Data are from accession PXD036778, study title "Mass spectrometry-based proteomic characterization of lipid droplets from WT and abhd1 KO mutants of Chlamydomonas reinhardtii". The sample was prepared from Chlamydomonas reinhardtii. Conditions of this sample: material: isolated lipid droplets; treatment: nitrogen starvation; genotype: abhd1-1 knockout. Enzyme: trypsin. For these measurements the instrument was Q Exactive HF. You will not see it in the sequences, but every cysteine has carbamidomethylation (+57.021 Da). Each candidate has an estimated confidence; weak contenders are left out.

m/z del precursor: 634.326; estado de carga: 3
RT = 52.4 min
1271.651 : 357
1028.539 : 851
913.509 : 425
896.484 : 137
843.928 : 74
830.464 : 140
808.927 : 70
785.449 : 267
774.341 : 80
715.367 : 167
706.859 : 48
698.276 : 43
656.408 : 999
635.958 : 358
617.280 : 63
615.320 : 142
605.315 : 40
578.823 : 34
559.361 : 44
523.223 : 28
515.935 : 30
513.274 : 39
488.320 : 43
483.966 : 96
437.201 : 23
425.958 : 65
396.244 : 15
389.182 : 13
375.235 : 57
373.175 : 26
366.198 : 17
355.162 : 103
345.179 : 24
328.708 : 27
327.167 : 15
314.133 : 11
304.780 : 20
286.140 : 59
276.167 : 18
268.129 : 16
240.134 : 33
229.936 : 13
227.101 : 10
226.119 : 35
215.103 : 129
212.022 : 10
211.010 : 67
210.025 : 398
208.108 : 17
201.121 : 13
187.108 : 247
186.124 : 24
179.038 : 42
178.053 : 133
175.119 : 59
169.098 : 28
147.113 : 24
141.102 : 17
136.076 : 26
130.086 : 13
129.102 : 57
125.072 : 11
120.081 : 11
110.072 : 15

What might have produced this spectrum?
N[+0.9840]VASVSADKDQEPALVTR
Conf.: fairly confident, 95%
Alternatives: n/a

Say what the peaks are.
175.119 y1; 276.167 y2; 375.235 y3; 488.320 y4; 559.361 y5; 656.408 y6; 328.708 y6^2+; 785.449 y7; 913.509 y8; 1028.539 y9; 578.823 y10^2+; 1271.651 y11; 715.367 y13^2+; 843.928 y16^2+; 215.103 b2; 286.140 b3; 373.175 b4; 896.484 y8-NH3; 706.859 y13-NH3^2+; 268.129 b3-H2O; 355.162 b4-H2O; 187.108 a2; 345.179 a4; 141.102 internal PA-CO; 169.098 internal PA; 227.101 internal EP

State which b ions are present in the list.
b2, b3 and b4.

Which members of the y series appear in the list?
y1, y2, y3, y4, y5, y6, y7, y8, y9, y10, y11, y13 and y16.

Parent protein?
Glycerol-3-phosphate acyltransferase (CHLRE_06g273250v5, H9CTH0), residues 30 to 47.